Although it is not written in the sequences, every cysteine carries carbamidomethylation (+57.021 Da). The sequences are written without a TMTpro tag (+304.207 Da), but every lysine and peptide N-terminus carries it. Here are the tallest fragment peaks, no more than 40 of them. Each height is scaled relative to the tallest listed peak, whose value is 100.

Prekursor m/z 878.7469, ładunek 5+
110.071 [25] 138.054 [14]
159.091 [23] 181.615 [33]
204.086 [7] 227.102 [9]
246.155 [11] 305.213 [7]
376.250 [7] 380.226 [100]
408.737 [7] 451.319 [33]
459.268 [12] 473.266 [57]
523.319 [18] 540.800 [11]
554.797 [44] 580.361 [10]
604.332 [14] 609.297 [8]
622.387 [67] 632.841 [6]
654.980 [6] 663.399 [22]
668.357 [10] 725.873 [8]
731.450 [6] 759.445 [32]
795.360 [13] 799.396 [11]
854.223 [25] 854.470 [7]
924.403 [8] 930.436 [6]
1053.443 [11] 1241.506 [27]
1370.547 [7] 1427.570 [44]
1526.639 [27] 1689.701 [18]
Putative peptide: FSEMMNNMGGDEDVDLPEVDGADDDS(ph)QDS(ph)DDEK
Probability correct: 0.60
Measured neutral mass: 4388.698 Da
Fragment matches: [(305.213, "intact tag"), (451.319, "y1"), (580.361, "y2"), (668.357, "b3"), (799.396, "b4"), (930.436, "b5")]

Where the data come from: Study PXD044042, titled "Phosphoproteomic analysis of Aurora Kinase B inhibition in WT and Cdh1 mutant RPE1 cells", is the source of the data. organism=Homo sapiens. Sample details: strain: RPE1; material: cells; tmt mix: wild type and Cdh1 mutant, barasertib and untreated. The digesting enzyme was trypsin. Instrument = Orbitrap Eclipse; fragmentation = HCD.